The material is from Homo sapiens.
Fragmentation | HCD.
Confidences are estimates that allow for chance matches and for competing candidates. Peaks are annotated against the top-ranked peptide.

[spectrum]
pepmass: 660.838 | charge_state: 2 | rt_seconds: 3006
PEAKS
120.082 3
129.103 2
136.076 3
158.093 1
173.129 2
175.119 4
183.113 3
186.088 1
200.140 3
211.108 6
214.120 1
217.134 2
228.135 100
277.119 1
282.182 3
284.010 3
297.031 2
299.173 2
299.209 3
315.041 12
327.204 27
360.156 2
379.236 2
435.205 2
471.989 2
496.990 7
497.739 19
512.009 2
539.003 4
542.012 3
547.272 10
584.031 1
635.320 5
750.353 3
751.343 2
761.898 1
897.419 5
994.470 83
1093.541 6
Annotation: 175.119 -> y1 +R; 435.205 -> y3 +ME; 635.320 -> y5 +SI; 750.353 -> y6 +D; 897.419 -> y7 +F; 994.470 -> y8 +P; 497.739 -> y8++; 1093.541 -> y9 +V; 547.272 -> y9++; 228.135 -> b2 +LN; 327.204 -> b3 +V; 158.093 -> y1-NH3; 211.108 -> b2-NH3; 200.140 -> a2; 299.209 -> a3; 214.120 -> int NV; 360.156 -> int PFD; 120.082 -> imm. F
Sequence: LNVPFDSIMER
Match confidence: 0.99
Elemental formula: C58H93N15O18S
Calculated mass: 1319.6544 Da
Share of listed intensity explained: 82%
Backbone bonds with an ion: 7 of 10
From protein: Adenylate kinase 8 (AK8, Q96MA6)
Protein positions: 378-388
Organism: Homo sapiens